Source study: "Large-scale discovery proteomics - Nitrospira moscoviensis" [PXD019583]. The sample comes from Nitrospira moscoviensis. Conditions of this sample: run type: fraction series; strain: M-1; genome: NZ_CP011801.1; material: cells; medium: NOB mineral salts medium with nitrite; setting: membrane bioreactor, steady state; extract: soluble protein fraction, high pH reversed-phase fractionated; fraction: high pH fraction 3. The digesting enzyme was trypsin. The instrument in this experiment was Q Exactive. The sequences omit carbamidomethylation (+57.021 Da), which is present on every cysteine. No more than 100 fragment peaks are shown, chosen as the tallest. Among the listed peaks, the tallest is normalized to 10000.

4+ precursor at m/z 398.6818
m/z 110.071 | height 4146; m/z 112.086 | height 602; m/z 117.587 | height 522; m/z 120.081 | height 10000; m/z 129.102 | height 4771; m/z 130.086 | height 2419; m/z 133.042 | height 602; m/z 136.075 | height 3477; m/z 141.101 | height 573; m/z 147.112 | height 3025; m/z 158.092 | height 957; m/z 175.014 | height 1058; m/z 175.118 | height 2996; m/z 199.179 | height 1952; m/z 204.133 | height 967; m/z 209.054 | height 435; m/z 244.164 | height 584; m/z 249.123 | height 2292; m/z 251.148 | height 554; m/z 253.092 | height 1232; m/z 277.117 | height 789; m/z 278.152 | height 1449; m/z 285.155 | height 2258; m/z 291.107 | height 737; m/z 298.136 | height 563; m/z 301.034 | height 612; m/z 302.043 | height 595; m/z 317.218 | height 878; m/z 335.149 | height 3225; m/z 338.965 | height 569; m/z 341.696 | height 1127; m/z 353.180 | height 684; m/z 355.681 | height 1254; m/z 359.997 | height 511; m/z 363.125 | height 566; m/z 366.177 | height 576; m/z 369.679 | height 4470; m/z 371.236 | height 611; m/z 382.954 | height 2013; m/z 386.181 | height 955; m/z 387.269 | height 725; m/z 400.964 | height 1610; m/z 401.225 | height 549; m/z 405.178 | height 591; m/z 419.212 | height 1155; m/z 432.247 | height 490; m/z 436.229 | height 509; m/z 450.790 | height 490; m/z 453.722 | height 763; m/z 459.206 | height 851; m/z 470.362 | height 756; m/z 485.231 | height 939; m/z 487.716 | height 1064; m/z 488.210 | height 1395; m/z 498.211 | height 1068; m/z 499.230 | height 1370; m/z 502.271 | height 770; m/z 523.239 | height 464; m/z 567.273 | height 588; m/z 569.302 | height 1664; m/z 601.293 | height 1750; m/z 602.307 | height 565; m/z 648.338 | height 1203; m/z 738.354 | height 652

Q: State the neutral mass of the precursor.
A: It is 1590.698 Da, since (m/z − 1.00728) × 4 gives that value.

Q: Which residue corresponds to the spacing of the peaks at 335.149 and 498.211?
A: The gap comes to 163.062. The residue that fits is tyrosine (Y), residue mass 163.063.

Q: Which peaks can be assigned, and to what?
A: y1 at 175.118 | y2 at 335.149 | y3 at 498.211 | y4^2+ at 298.136 | b4 at 488.210 | b5 at 601.293 | b6 at 738.354 | b6^2+ at 369.679 | b7^2+ at 419.212 | b8^2+ at 499.230 | y1-NH3 at 158.092 | int. DLH at 366.177 | H immonium at 110.071 | R-NH3 immonium at 112.086 | C(cam) immonium at 133.042 | Y immonium at 136.075

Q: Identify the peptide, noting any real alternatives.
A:
* RSEDLHVCPYCR (99%)